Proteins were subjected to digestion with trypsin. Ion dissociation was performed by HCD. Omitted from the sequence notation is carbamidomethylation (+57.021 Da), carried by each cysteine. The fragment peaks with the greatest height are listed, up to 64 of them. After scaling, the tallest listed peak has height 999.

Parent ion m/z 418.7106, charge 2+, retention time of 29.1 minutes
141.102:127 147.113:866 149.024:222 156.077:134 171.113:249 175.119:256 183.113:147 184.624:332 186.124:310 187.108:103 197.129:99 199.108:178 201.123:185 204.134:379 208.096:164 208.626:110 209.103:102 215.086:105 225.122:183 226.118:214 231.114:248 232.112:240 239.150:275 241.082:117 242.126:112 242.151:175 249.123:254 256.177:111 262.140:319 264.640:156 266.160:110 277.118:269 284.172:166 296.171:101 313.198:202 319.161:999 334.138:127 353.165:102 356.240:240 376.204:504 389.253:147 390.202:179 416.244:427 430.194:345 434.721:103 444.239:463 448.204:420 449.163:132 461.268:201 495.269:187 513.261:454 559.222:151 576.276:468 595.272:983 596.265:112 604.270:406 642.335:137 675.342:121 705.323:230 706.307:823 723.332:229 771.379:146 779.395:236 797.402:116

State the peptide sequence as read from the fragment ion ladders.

The 2+ precursor ion, m/z 418.7106, has neutral mass 835.407 Da.

The y series goes from the C-terminus, and its starting value is water plus a proton (19.018):
y1 147.113: +128.095 = K
y2 262.140: +115.027 = D
y3 319.161: +57.021 = G
y4 448.204: +129.043 = E
y5 595.272: +147.068 = F
y6 723.332: +128.060 = Q
Step from the final y ion to the whole peptide (MH+): 113.08 = L/I

IQFEGDK is the matched peptide, and its calculated mass is 835.408 Da. These steps cannot tell L from I.

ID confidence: secure, 99%
Fragment annotation:
147.113,y1
225.122,b2-NH3
242.151,b2
262.140,y2
319.161,y3
334.138,internal-FEG
353.165,y6-H2O^2
430.194,y4-H2O
448.204,y4
595.272,y5
705.323,y6-H2O
706.307,y6-NH3
723.332,y6